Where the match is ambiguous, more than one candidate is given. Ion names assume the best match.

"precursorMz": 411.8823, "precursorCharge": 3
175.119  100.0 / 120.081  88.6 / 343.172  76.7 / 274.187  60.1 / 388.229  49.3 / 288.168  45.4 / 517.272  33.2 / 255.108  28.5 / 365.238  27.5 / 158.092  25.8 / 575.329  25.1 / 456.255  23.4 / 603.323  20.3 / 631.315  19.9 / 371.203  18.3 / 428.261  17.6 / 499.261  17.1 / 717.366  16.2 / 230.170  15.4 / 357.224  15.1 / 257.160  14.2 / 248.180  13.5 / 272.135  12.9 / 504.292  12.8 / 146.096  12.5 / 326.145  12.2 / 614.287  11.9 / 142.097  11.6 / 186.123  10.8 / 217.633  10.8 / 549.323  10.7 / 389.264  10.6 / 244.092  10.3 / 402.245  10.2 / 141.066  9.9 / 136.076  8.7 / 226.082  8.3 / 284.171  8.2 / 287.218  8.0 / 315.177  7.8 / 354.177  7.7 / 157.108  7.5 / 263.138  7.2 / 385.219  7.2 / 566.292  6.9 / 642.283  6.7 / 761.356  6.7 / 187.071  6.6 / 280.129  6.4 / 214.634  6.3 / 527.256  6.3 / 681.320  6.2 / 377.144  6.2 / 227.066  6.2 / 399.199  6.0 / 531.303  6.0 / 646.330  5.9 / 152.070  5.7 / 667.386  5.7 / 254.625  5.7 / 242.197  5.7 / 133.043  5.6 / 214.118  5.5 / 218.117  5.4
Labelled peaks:
mz,ion
120.08,imm F
157.11,y1-H2O
158.09,y1-NH3
175.12,y1
186.12,internal-NV-CO
187.07,b2
214.12,internal-NV
226.08,internal-NE-H2O
244.09,internal-NE
257.16,y2-NH3
272.14,internal-DR
274.19,y2
315.18,a3
326.15,b3-NH3
343.17,b3
371.20,y3-NH3
385.22,internal-DRL
388.23,y3
428.26,a4
456.26,b4
499.26,y4-H2O
517.27,y4
531.30,internal-RLFN
575.33,a5
603.32,b5
614.29,y5-NH3
631.32,y5
717.37,b6
761.36,y6-NH3
Proposed sequence: ADRLFNENVR (confident)
Modified residues: none
Theoretical neutral mass: 1232.6262 Da
Precursor error: -0.9 ppm
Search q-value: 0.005
Protein match: Paramyosin (A0A286QYA2)
Measured neutral mass: 1232.625 Da
Stretches of unproven order: A1-D2

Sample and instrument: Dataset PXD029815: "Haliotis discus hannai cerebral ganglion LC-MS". The sample was obtained from Haliotis discus hannai. Sample conditions: run type: fraction series; material: cerebral ganglion; time of day: 00:00 (group D) and 12:00 (group L) mixed in TMT set. The proteins were cleaved with trypsin. Fragmentation by HCD; spectra measured on LTQ FT.